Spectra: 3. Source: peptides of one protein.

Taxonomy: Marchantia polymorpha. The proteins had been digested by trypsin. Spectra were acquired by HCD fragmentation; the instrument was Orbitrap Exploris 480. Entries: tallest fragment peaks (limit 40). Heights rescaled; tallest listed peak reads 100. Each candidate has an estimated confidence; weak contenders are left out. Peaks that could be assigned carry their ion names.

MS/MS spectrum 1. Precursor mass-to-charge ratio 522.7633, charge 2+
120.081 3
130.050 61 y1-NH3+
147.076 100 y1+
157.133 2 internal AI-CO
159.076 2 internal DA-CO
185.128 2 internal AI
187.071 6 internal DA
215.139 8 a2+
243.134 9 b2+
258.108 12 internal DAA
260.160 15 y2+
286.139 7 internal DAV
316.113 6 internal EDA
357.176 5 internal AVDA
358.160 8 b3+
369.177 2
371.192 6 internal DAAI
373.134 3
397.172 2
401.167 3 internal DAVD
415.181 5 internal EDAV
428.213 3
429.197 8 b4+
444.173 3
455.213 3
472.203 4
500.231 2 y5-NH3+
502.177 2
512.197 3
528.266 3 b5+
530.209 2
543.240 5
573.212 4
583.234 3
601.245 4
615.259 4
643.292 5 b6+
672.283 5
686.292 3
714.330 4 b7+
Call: IEDAVDAAIQ
Confidence: secure

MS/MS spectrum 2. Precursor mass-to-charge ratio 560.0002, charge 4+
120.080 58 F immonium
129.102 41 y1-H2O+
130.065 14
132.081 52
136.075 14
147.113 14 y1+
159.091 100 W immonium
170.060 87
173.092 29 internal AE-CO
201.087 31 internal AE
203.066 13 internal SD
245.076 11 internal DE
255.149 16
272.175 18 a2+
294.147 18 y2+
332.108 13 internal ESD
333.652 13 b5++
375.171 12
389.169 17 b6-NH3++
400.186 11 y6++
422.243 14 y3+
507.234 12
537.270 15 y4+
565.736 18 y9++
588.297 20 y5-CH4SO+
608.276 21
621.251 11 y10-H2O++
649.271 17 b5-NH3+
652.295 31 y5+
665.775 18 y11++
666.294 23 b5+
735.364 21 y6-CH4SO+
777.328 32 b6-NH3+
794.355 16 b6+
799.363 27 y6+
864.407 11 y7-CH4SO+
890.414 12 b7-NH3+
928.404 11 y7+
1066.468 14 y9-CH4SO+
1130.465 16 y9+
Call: WLDHNQLAESDEFDDKM(+15.99)K
Confidence: secure

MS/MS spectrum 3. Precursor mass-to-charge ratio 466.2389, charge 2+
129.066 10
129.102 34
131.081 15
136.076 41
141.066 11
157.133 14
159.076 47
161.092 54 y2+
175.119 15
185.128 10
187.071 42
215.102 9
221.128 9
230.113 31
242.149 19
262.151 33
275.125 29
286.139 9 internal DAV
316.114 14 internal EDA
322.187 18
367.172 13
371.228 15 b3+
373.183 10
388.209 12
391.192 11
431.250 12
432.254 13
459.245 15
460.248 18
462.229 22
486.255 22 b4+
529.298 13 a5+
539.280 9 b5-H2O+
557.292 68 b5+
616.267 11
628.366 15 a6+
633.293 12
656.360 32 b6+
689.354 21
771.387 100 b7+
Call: KIEDAVDAA
Confidence: secure

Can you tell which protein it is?
Uncharacterized protein (AXG93_3506s1130, A0A176VKF2).

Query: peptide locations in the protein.
KIEDAVDAA (575-583), IEDAVDAAIQ (576-585), WLDHNQLAESDEFDDKMK (586-603).

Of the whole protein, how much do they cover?
They cover 4% of the protein, 29 of its 650 residues.